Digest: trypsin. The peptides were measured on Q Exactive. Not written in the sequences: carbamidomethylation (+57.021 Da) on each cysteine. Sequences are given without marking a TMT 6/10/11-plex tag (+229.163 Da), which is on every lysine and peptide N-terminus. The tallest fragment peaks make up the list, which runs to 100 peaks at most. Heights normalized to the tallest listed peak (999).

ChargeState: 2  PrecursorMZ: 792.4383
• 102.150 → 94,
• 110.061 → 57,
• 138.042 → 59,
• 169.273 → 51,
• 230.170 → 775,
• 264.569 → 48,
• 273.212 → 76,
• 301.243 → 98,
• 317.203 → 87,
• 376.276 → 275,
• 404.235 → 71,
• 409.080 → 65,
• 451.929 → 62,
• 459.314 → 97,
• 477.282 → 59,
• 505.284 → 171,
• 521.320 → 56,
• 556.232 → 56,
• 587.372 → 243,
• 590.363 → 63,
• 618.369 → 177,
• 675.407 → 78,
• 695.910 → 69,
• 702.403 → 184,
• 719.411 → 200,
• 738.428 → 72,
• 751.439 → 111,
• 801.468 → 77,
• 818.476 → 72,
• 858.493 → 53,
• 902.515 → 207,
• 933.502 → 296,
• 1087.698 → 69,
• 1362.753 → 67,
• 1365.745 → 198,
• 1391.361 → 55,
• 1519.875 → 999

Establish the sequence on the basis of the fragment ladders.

In neutral form, the 2+ precursor at m/z 792.4383 has a mass of 1582.862 Da.

b series | from N-terminus | start H+ (1.007):
b1 317.203: +316.196 = S with the terminal +229.16
b2 404.235: +87.032 = S
b3 505.284: +101.049 = T
b4 618.369: +113.085 = L/I
b5 719.411: +101.042 = T
b6 818.476: +99.065 = V
b7 933.502: +115.026 = D
Spacing between the final b ion and MH+ minus water: 632.36 = an unread stretch

These steps get as far as SSTLTVD<632.36>, leaving the gaps open. Each L may be isoleucine.

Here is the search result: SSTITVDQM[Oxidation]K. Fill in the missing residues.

QM[Oxidation]K[TMT6plex] weighs 632.352, for the gap of 632.36.
The whole peptide comes to 1582.864 Da, against 1582.862 measured.

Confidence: firm, 99%
Fragment matches: cleaved tag at 230.17, b1 at 317.20, y1 at 376.28, b2 at 404.24, y2-CH4SO at 459.31, a3 at 477.28, b3 at 505.28, y3-CH4SO at 587.37, b4 at 618.37, y4-CH4SO at 702.40, b5 at 719.41, y5-CH4SO at 801.47, b6 at 818.48, y6-CH4SO at 902.52, b7 at 933.50